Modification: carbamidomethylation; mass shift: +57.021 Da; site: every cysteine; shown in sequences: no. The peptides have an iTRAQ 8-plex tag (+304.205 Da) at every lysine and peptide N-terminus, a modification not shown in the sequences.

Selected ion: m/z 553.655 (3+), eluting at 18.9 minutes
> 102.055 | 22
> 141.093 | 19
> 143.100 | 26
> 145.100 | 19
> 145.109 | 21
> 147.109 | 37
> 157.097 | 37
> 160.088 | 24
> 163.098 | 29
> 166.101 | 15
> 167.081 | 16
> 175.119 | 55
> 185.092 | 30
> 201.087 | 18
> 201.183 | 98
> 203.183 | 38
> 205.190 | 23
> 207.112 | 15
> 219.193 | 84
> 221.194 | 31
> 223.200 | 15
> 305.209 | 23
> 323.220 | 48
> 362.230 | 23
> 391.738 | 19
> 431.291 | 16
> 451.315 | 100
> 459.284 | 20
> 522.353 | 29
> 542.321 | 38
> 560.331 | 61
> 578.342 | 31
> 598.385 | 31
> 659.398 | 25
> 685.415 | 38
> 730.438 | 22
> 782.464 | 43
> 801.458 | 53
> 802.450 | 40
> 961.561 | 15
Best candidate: TATVAEPSFK - 99%
Mods: only the fixed ones
Share of listed intensity explained: 32%
Bonds covered: 5 of 9
Order not fixed by the main ion series: T1-T3, V4-E6
Annotated peaks:
> 102.055 | 22 [immonium E]
> 141.093 | 19 [?]
> 143.100 | 26 [?]
> 145.100 | 19 [?]
> 145.109 | 21 [?]
> 147.109 | 37 [?]
> 157.097 | 37 [?]
> 160.088 | 24 [?]
> 163.098 | 29 [?]
> 166.101 | 15 [?]
> 167.081 | 16 [?]
> 175.119 | 55 [?]
> 185.092 | 30 [?]
> 201.087 | 18 [?]
> 201.183 | 98 [?]
> 203.183 | 38 [?]
> 205.190 | 23 [?]
> 207.112 | 15 [?]
> 219.193 | 84 [?]
> 221.194 | 31 [?]
> 223.200 | 15 [?]
> 305.209 | 23 [intact tag]
> 323.220 | 48 [?]
> 362.230 | 23 [?]
> 391.738 | 19 [y4 2+]
> 431.291 | 16 [?]
> 451.315 | 100 [y1]
> 459.284 | 20 [b2-H2O]
> 522.353 | 29 [?]
> 542.321 | 38 [?]
> 560.331 | 61 [b3-H2O]
> 578.342 | 31 [b3]
> 598.385 | 31 [y2]
> 659.398 | 25 [b4-H2O]
> 685.415 | 38 [y3]
> 730.438 | 22 [b5-H2O]
> 782.464 | 43 [y4]
> 801.458 | 53 [?]
> 802.450 | 40 [?]
> 961.561 | 15 [?]

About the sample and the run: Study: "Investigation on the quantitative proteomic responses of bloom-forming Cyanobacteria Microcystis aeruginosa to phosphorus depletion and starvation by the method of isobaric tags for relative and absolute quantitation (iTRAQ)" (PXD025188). Species: Microcystis aeruginosa. The study asks how phosphorus limitation changes the proteome of the bloom-forming cyanobacterium Microcystis aeruginosa FACHB-905 and its microcystin production. Cultures were grown for 7 days at 5.4, 0.054 or 0 mg/L phosphorus, and biological replicates were combined in one 8-plex iTRAQ experiment. The runs are the 15 SCX fractions of that single labelled mixture. Sample conditions: strain: FACHB-905; material: cells; medium: BG-11 with varied phosphorus; time: 7 days; mixed conditions: phosphorus 5.4 mg/L (2 replicates), 0.054 mg/L (3 replicates), 0 mg/L (3 replicates); fraction: SCX fraction 6. Digestion protease: trypsin. For these measurements the instrument was Q Exactive HF and fragmentation was done by HCD.